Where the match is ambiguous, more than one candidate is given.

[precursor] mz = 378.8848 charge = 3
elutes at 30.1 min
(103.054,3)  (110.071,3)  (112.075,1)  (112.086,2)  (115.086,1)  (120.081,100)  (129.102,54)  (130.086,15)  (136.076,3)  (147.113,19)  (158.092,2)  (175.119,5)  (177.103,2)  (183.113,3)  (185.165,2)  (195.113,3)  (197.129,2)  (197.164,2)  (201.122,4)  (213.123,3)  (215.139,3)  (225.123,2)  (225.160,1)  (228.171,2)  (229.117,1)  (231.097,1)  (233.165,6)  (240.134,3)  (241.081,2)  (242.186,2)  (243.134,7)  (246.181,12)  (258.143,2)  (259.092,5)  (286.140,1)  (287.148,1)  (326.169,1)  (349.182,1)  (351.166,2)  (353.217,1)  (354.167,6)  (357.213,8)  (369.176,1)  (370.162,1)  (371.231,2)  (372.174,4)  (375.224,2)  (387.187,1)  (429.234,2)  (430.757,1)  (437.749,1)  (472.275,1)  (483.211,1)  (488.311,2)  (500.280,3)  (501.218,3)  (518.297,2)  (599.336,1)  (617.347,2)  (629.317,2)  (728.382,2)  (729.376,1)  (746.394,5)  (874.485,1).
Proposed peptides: {"FLKEELEVK": "very strong"}
Chemical formula: C53H87N11O16; Precursor mass error: -0.6 ppm; Bond coverage: 7 of 8; Observed mass: 1133.633 Da; Residues the ladder does not order: F1-L2
Peak identities: 120.081: Imm-F, 129.102: y1-18, 130.086: y1-17, 147.113: y1, 201.122: EV-28 internal, 215.139: EL-28 internal, 225.123: EL-18 internal, 228.171: y2-18, 229.117: EV internal, 231.097: EE-28 internal, 233.165: a2, 240.134: KE-18 internal, 241.081: EE-18 internal, 242.186: LK internal, 243.134: EL internal, 246.181: y2, 258.143: KE internal, 259.092: EE internal, 353.217: LKE-18 internal, 354.167: EEL-18 internal, 357.213: y3-18, 369.176: KEE-18 internal, 371.231: LKE internal, 372.174: EEL internal, 375.224: y3, 387.187: KEE internal, 429.234: y7-17^2, 437.749: y7^2, 488.311: y4, 501.218: EELE internal, 518.297: b4, 599.336: y5-18, 617.347: y5, 728.382: y6-18, 746.394: y6, 874.485: y7

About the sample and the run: Recorded for this sample: run type: standard. Fragmentation was carried out by HCD. Source: synthetic peptides.